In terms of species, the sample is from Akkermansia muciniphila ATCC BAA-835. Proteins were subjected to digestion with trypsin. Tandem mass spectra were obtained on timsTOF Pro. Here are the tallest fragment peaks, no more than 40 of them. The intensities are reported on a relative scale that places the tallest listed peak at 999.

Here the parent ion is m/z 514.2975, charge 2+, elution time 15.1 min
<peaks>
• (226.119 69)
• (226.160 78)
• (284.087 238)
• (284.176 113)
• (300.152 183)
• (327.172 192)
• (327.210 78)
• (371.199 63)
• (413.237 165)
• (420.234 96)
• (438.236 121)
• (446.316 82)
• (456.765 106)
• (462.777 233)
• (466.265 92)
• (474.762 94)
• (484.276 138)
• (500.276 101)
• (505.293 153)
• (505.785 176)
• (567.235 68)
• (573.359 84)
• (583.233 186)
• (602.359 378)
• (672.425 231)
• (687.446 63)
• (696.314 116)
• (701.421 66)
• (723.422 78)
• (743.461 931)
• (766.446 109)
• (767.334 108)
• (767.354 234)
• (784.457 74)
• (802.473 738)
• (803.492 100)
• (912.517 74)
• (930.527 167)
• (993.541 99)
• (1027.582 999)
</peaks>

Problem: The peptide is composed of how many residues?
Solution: Residues: 9.

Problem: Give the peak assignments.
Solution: [(602.359, "y5"), (701.421, "y6 +V"), (802.473, "y7 +T"), (930.527, "y8 +Q"), (226.119, "b2 +PQ"), (327.172, "b3 +T"), (784.457, "y7-H2O"), (912.517, "y8-H2O"), (456.765, "y8-H2O++"), (505.293, "precursor-H2O++"), (505.785, "precursor-NH3++"), (1027.582, "precursor")]

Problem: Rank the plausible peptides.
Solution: PQTVNVITR
Match confidence: confident
Also possible: -